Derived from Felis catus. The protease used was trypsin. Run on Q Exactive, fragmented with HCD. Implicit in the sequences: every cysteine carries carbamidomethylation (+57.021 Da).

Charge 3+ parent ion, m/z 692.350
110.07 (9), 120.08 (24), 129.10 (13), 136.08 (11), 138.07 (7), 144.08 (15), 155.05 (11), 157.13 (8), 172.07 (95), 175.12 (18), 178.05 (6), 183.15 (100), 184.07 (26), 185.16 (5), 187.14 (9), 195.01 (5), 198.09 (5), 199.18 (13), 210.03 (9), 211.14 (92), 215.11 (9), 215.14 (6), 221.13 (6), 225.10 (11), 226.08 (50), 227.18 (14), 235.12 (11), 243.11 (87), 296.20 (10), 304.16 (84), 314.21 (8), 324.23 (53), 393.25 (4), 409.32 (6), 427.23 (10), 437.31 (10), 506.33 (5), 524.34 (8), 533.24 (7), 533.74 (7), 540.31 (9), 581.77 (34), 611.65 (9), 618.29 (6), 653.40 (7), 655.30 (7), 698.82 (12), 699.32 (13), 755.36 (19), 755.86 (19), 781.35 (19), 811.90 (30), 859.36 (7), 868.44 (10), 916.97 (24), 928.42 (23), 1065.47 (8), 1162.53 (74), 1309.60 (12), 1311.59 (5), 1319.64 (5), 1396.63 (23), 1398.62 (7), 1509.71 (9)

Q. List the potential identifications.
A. NGAPIILSFPHFYQADER, probability 0.99

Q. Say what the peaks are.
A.
- 175.12: y1
- 304.16: y2
- 618.29: y5
- 781.35: y6
- 928.42: y7
- 1065.47: y8
- 533.24: y8^2
- 1162.53: y9
- 581.77: y9^2
- 1309.60: y10
- 655.30: y10^2
- 1396.63: y11
- 698.82: y11^2
- 1509.71: y12
- 755.36: y12^2
- 811.90: y13^2
- 868.44: y14^2
- 916.97: y15^2
- 611.65: y15^3
- 172.07: b2
- 243.11: b3
- 155.05: b2-NH3
- 225.10: b3-H2O
- 226.08: b3-NH3
- 144.08: a2
- 215.11: a3
- 183.15: int(PI-CO)
- 199.18: int(II-CO)
- 211.14: int(PI)
- 227.18: int(II)
- 235.12: int(PH)
- 296.20: int(ILS-H2O)
- 314.21: int(ILS)
- 324.23: int(PII)
- 437.31: int(PIIL)
- 524.34: int(PIILS)
- 110.07: imm(H)
- 120.08: imm(F)
- 136.08: imm(Y)
- 533.74: y8^2+i
- 699.32: y11^2+i
- 755.86: y12^2+i